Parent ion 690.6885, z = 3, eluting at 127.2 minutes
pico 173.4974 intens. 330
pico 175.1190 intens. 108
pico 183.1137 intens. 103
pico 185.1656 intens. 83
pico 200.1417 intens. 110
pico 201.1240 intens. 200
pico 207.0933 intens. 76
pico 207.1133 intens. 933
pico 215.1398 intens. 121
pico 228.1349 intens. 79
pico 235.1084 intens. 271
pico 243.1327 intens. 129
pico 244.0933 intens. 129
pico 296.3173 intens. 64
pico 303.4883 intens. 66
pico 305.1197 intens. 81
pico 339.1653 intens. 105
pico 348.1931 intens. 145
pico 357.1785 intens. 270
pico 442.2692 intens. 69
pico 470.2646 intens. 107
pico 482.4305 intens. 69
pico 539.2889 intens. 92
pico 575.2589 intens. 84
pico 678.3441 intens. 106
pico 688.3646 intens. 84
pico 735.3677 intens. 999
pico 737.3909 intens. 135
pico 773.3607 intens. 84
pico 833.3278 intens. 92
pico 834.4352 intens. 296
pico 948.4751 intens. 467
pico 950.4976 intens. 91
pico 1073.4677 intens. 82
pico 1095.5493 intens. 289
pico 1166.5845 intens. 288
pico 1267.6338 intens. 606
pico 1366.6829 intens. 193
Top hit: SFLENLVTAFNVGSEK(cm)TR
Assignment confidence: likely, 70%
Other candidates: -
Interpreted peaks:
pico 173.4974 intens. 330 = ?
pico 175.1190 intens. 108 = y1
pico 183.1137 intens. 103 = VT-H2O internal
pico 185.1656 intens. 83 = ?
pico 200.1417 intens. 110 = NL-CO internal
pico 201.1240 intens. 200 = VT internal
pico 207.0933 intens. 76 = ?
pico 207.1133 intens. 933 = a2
pico 215.1398 intens. 121 = LE-CO internal
pico 228.1349 intens. 79 = NL internal
pico 235.1084 intens. 271 = b2
pico 243.1327 intens. 129 = LE internal
pico 244.0933 intens. 129 = EN internal
pico 296.3173 intens. 64 = ?
pico 303.4883 intens. 66 = ?
pico 305.1197 intens. 81 = ?
pico 339.1653 intens. 105 = LEN-H2O internal
pico 348.1931 intens. 145 = b3
pico 357.1785 intens. 270 = LEN internal
pico 442.2692 intens. 69 = ?
pico 470.2646 intens. 107 = LENL internal
pico 482.4305 intens. 69 = ?
pico 539.2889 intens. 92 = ?
pico 575.2589 intens. 84 = ?
pico 678.3441 intens. 106 = y5
pico 688.3646 intens. 84 = ?
pico 735.3677 intens. 999 = y6
pico 737.3909 intens. 135 = ?
pico 773.3607 intens. 84 = ?
pico 833.3278 intens. 92 = ?
pico 834.4352 intens. 296 = y7
pico 948.4751 intens. 467 = y8
pico 950.4976 intens. 91 = ?
pico 1073.4677 intens. 82 = ?
pico 1095.5493 intens. 289 = y9
pico 1166.5845 intens. 288 = y10
pico 1267.6338 intens. 606 = y11
pico 1366.6829 intens. 193 = ?

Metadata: Sample species: Sus scrofa. Proteolysis: trypsin. Instrument of acquisition: Orbitrap Fusion.